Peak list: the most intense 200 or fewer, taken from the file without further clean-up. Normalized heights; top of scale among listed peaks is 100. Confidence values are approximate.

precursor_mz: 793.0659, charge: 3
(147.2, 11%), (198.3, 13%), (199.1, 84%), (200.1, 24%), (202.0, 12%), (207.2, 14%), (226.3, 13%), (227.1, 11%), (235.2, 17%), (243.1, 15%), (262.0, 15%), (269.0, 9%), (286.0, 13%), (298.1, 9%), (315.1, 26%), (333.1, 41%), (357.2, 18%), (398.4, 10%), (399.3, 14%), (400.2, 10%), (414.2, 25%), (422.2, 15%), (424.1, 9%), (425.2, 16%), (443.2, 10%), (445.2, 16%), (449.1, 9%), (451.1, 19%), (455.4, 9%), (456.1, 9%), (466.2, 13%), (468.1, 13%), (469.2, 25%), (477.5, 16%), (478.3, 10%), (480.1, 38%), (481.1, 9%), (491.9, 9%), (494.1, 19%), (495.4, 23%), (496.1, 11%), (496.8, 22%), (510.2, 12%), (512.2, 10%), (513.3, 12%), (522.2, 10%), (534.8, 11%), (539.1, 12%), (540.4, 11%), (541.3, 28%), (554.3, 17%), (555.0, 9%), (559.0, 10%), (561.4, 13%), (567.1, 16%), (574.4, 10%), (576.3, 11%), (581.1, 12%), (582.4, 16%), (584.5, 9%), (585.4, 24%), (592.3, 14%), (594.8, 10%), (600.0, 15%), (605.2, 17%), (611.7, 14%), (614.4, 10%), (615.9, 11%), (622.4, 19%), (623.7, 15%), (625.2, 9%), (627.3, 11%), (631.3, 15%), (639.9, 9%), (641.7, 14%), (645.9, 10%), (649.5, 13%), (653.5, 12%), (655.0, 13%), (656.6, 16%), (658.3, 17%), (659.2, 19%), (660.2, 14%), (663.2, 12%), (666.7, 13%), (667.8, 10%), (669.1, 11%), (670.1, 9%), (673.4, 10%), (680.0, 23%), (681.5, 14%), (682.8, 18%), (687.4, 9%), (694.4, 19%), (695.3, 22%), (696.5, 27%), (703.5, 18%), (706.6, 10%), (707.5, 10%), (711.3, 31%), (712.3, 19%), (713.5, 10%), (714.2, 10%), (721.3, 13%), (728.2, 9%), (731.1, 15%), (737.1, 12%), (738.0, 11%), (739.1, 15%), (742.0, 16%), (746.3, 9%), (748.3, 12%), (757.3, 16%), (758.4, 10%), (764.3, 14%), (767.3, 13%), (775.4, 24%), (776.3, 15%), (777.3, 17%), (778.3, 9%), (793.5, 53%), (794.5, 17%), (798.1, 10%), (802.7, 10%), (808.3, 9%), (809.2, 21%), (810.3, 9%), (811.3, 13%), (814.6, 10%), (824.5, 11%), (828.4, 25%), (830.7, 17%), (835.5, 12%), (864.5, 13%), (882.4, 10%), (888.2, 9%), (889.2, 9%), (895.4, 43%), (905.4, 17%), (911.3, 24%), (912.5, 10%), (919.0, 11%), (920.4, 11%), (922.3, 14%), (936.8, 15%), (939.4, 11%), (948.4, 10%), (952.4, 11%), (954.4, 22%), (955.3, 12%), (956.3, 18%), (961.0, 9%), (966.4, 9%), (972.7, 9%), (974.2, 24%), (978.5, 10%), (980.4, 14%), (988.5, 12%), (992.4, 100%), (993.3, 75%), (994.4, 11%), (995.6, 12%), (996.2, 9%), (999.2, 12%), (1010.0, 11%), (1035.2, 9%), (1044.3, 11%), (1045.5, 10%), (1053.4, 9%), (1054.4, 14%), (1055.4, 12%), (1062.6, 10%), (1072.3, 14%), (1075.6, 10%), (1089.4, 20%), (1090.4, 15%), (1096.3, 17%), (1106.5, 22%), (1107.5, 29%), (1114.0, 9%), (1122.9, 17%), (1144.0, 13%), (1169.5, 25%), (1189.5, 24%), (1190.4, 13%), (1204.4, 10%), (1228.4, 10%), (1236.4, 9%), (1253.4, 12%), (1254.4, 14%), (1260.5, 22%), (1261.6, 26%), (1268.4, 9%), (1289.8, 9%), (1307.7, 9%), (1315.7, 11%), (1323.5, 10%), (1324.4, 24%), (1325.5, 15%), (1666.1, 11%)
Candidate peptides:
  LIGDAAK(ac)NQVAM(ox)NPTNTVFDAK isolated at M+1 0.45
  LIGDAAK(ac)NQVAM(ox)N(deam)PTNTVFDAK 0.40
  LIGDAAK(ac)N(deam)QVAM(ox)NPTNTVFDAK 0.10
Deamidation and a 13C precursor both add about 1 Da.
Annotated peaks for the first candidate: 333.1 y3, 480.1 y4, 895.4 y8, 992.4 y9, 1253.4 y11, 1075.6 y20++, 541.3 b6, 711.3 b7, 315.1 y3-H2O, 777.3 y7-NH3, 1089.4 y10-NH3, 808.3 b8-NH3, 199.1 a2, 663.2 y6-NH3 or y12++, 481.1 y4 13C, 778.3 y7-NH3 13C, 993.3 y9 13C, 1090.4 y10-NH3 13C

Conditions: Species in the dataset: Rattus norvegicus and Mus musculus. Low-resolution MS/MS; allow 0.5 m/z on fragment masses.